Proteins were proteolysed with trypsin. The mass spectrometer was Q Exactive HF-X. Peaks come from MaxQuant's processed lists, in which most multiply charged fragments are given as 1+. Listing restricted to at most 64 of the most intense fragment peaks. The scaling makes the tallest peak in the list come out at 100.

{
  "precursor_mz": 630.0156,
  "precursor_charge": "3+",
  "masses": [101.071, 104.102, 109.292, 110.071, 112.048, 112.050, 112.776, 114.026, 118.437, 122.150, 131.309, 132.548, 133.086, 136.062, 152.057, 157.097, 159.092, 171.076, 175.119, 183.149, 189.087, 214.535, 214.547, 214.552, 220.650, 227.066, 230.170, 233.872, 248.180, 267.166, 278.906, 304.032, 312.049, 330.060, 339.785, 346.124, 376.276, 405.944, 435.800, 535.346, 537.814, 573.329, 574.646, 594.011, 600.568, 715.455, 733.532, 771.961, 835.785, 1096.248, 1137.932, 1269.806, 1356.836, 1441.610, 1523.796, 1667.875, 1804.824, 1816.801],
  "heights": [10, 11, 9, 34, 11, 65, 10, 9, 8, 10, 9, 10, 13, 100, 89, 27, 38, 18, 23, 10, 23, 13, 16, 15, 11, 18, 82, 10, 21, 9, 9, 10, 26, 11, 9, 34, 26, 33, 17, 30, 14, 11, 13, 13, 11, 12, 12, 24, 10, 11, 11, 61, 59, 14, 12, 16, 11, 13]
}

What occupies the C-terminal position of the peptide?
Lysine (K).

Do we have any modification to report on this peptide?
Affirmative: acetylation on the N-terminus, a TMT 6/10/11-plex tag on K11 and a TMT 6/10/11-plex tag on K12.

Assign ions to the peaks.
101.071 = Q immonium, 110.071 = H immonium, 159.092 = W immonium, 227.066 = b2-18, 230.170 = whole tag, 346.124 = b3, 376.276 = y1, 435.800 = y3(2+), 535.346 = y5(2+), 733.532 = y2, 771.961 = y9(2+), 1269.806 = y7, 1356.836 = y8

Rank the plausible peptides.
1. (ac)-SDTWSSIQAHK(tmt)K(tmt) (confidence 99%)

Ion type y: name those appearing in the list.
y1, y2, y3, y5, y7, y8 and y9.

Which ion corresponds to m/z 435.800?
That peak, m/z 435.800, is y3(2+): the last 3 residues (HKK), charge 2+.

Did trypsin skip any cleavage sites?
1 missed: after K11.

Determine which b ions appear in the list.
b3.